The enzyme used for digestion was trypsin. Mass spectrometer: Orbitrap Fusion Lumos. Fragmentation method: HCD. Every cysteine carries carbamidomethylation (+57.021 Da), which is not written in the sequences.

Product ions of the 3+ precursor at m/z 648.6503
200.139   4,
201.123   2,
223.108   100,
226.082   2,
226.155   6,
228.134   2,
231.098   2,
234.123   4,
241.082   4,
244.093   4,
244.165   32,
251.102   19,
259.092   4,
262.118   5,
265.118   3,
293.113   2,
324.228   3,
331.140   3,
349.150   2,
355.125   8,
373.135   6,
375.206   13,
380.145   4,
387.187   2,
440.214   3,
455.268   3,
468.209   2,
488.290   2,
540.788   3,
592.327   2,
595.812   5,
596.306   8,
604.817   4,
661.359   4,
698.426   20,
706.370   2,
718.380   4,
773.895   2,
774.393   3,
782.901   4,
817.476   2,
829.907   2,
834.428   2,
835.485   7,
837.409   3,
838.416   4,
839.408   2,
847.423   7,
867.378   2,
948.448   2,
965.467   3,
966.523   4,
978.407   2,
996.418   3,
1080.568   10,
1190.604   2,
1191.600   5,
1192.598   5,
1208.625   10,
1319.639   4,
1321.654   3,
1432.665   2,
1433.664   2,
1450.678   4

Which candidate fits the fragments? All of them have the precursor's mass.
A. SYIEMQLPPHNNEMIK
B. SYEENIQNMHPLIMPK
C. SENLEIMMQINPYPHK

B = SYEENIQNMHPLIMPK. Tally of matched b and y ions: 3 for A, 17 for B and 0 for C.

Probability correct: 99%
Peak identities:
mz,ion
223.108,a2+
244.165,y2+
698.426,y6+
251.102,b2+
375.206,y3+
1208.625,y10+
1080.568,y9+
355.125,internal EEN-H2O
596.306,y10-NH3++
847.423,y14++
835.485,y7+
226.155,y2-H2O+
373.135,internal EEN
1192.598,y10-NH3+ iso1
1191.600,y10-NH3+
661.359,y11++
718.380,y12++
241.082,internal EE-H2O
782.901,y13++
200.139,internal NI-CO
604.817,y10++
259.092,internal EE
838.416,y14-H2O++
380.145,b3+
966.523,y8+
244.093,internal EN
774.393,y13-NH3++
324.228,internal PLI
540.788,y9++
265.118,internal YE-CO
455.268,internal PLIM
293.113,internal YE
773.895,y13-H2O++
488.290,y4+
231.098,internal EE-CO
228.134,internal NI
226.082,internal EN-H2O
978.407,b8+